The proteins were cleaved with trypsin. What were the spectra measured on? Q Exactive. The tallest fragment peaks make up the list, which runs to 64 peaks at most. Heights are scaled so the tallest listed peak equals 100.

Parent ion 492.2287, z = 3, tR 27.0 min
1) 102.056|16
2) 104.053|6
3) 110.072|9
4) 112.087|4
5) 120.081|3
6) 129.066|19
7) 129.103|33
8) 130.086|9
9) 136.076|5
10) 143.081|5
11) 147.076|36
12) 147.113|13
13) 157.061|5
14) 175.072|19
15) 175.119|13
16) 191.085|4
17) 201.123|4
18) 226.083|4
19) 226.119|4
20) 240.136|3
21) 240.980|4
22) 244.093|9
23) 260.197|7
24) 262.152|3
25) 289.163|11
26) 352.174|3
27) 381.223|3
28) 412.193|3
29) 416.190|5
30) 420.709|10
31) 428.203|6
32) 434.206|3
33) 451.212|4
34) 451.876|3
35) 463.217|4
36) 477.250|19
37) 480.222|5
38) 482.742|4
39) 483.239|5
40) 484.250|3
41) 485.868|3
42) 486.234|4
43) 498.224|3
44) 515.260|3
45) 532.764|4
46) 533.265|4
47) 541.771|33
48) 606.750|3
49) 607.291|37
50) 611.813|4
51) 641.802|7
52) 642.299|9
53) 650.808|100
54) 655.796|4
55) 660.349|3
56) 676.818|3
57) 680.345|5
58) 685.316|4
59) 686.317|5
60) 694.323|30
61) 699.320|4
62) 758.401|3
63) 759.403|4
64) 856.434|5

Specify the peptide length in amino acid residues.
Length: 12 residues.

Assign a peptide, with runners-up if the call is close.
#1 SSSMELHREENR, 99%

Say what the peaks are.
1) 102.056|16 [immonium E]
2) 104.053|6 [immonium M]
3) 110.072|9 [immonium H]
4) 112.087|4 [immonium R-NH3]
5) 120.081|3 [?]
6) 129.066|19 [?]
7) 129.103|33 [?]
8) 130.086|9 [?]
9) 136.076|5 [?]
10) 143.081|5 [?]
11) 147.076|36 [a2]
12) 147.113|13 [?]
13) 157.061|5 [b2-H2O]
14) 175.072|19 [b2]
15) 175.119|13 [y1]
16) 191.085|4 [?]
17) 201.123|4 [?]
18) 226.083|4 [?]
19) 226.119|4 [?]
20) 240.136|3 [?]
21) 240.980|4 [?]
22) 244.093|9 [b3-H2O]
23) 260.197|7 [?]
24) 262.152|3 [?]
25) 289.163|11 [y2]
26) 352.174|3 [y5(2+)]
27) 381.223|3 [?]
28) 412.193|3 [y6-NH3(2+)]
29) 416.190|5 [?]
30) 420.709|10 [y6(2+)]
31) 428.203|6 [?]
32) 434.206|3 [y10(3+)]
33) 451.212|4 [?]
34) 451.876|3 [?]
35) 463.217|4 [y11(3+)]
36) 477.250|19 [y7(2+)]
37) 480.222|5 [?]
38) 482.742|4 [?]
39) 483.239|5 [?]
40) 484.250|3 [?]
41) 485.868|3 [?]
42) 486.234|4 [?]
43) 498.224|3 [?]
44) 515.260|3 [?]
45) 532.764|4 [y8-H2O(2+)]
46) 533.265|4 [y8-H2O(2+) M+1]
47) 541.771|33 [y8(2+)]
48) 606.750|3 [?]
49) 607.291|37 [y9(2+)]
50) 611.813|4 [?]
51) 641.802|7 [y10-H2O(2+)]
52) 642.299|9 [y10-NH3(2+)]
53) 650.808|100 [y10(2+)]
54) 655.796|4 [?]
55) 660.349|3 [?]
56) 676.818|3 [?]
57) 680.345|5 [?]
58) 685.316|4 [y11-H2O(2+)]
59) 686.317|5 [y5-NH3]
60) 694.323|30 [y11(2+)]
61) 699.320|4 [?]
62) 758.401|3 [?]
63) 759.403|4 [?]
64) 856.434|5 [?]